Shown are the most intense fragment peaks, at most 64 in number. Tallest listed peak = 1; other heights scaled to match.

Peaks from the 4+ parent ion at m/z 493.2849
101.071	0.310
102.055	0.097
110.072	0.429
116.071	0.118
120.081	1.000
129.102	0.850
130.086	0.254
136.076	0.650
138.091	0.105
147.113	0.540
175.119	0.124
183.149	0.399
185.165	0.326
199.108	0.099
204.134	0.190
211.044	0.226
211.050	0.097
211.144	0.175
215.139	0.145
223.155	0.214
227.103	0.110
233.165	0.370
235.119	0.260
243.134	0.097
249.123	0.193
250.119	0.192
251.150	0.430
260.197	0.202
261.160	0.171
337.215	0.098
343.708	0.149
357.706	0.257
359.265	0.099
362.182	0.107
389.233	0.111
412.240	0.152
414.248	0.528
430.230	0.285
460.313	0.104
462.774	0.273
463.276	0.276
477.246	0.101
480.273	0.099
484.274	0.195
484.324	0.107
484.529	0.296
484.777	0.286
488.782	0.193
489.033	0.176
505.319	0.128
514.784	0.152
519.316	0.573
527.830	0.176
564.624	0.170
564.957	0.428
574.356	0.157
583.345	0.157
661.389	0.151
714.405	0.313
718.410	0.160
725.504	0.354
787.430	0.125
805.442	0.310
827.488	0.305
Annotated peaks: y1 at 147.113 | y2 at 260.197 | y3 at 359.265 | y4 at 460.313 | y5 at 574.356 | y6 at 661.389 | y7 at 718.410 | y8 at 805.442 | b6 at 714.405 | b6++ at 357.706 | b7 at 827.488 | b7++ at 414.248 | b8++ at 462.774 | b9++ at 519.316 | b10++ at 583.345 | b10+++ at 389.233 | y1-H2O at 129.102 | y1-NH3 at 130.086 | y8-H2O at 787.430 | a2 at 185.165 | p-H2O++++ at 488.782 | p-NH3++++ at 489.033 | immonium Q at 101.071 | immonium H at 110.072 | b8++ M+1 at 463.276
Potential peptides:
#1 IVNHLHIPIQSGSNTVLK | near certain
PTMs: none; Chemical formula: C88H148N26O25; Matched intensity: 45%; Cleavages seen: 12 of 17

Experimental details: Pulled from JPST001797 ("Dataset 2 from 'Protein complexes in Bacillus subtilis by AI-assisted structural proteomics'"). The sample derives from Bacillus subtilis subsp. subtilis str. 168. Sample details: strain: 168; material: cell debris (insoluble fraction); treatment: in-cell crosslinking with DSSO; fraction: SCX 14. Proteins were cut into peptides with trypsin. Measurements were performed with Q Exactive HF as the instrument.